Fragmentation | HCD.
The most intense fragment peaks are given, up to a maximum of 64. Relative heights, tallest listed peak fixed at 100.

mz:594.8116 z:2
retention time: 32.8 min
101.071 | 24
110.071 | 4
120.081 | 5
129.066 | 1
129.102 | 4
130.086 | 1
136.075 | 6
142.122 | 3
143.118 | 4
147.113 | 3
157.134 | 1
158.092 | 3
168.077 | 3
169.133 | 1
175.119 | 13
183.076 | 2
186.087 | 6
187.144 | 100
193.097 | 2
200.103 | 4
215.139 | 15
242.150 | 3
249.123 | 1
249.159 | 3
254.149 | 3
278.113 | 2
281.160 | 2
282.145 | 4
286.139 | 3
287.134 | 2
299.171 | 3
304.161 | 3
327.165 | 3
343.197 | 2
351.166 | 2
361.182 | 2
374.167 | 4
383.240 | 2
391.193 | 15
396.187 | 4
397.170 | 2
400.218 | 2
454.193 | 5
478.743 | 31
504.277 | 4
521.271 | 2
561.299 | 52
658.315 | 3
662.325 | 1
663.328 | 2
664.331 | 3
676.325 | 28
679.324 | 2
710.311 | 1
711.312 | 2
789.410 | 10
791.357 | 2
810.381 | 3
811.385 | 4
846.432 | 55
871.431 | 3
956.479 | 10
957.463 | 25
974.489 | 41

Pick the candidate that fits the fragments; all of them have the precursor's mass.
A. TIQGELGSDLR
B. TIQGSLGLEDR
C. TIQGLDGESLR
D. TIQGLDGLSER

The answer is D. Matched b and y ion counts: 7 for A, 7 for B, 10 for C and 12 for D.

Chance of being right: 99%
Peak annotations: y1 +R (175.119); y2 +E (304.161); y3 +S (391.193); y4 +L (504.277); y5 +G (561.299); y6 +D (676.325); y7 +L (789.410); y8 +G (846.432); y9 +Q (974.489); b2 +TI (215.139); b3 +Q (343.197); b4 +G (400.218); y1-NH3 (158.092); y2-NH3 (287.134); y3-NH3 (374.167); y6-H2O (658.315); y9-H2O (956.479); y9-NH3 (957.463); y9-H2O++ (478.743); a2 (187.144); internal QG (186.087); internal IQ (242.150); internal GLD (286.139); internal IQG (299.171); imm(Q) (101.071)